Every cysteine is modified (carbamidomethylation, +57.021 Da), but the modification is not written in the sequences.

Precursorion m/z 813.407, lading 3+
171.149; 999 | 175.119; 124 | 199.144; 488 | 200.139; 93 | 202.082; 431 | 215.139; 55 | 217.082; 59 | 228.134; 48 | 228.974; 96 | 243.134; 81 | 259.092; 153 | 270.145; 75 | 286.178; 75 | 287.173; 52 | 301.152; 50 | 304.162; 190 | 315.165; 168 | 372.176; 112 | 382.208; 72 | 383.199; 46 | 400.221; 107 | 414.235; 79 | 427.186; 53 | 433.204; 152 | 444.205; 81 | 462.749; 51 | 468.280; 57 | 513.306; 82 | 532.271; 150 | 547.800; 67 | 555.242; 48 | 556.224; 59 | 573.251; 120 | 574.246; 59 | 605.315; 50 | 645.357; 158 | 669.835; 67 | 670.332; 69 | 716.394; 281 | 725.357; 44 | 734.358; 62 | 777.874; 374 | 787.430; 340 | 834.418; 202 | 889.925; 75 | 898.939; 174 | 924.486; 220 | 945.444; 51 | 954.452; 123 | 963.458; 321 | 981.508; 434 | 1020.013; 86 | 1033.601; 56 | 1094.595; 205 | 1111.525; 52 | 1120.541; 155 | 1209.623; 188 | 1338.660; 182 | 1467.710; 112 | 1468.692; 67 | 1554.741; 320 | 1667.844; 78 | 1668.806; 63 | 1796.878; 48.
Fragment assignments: 171.149 (a2), 175.119 (y1), 199.144 (b2), 200.139 (internal NI-CO), 202.082 (internal SN), 215.139 (internal IE-CO), 217.082 (internal SE), 228.134 (internal NI), 243.134 (internal IE), 259.092 (internal EE), 286.178 (b3), 301.152 (internal VSN), 304.162 (y2), 315.165 (internal SNI), 372.176 (internal IEE), 382.208 (b4-H2O), 400.221 (b4), 414.235 (internal VSNI), 433.204 (y3), 462.749 (y8 2+), 513.306 (b5), 532.271 (y4), 547.800 (y10 2+), 605.315 (y11 2+), 645.357 (y5), 669.835 (y12 2+), 670.332 (y12 2+ isotope), 716.394 (y6), 725.357 (y13-H2O 2+), 734.358 (y13 2+), 777.874 (y14 2+), 787.430 (y7), 834.418 (y15 2+), 889.925 (y16-H2O 2+), 898.939 (y16 2+), 924.486 (y8), 954.452 (y17-H2O 2+), 963.458 (y17 2+), 981.508 (y9), 1094.595 (y10), 1111.525 (y20-H2O 2+), 1120.541 (y20 2+), 1209.623 (y11), 1338.660 (y12), 1467.710 (y13), 1554.741 (y14), 1796.878 (y16)
Putative peptide: VVSNIEEISEQ[+0.9840]DLGHAALVEER, 99%
Modifications: deamidation on Q11
Formula: C103H168N28O40
Matched intensity: 88%
Cleavages seen: 20 of 21
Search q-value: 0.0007
Precursor neutral mass: 2437.199 Da
Residues the ladder does not order: none

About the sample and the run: The sample: organism: Metallosphaera javensis; material: whole cells; treatment: none (host monoculture). Digestion enzyme: trypsin. Acquisition details: instrument Orbitrap Exploris 480, fragmentation HCD.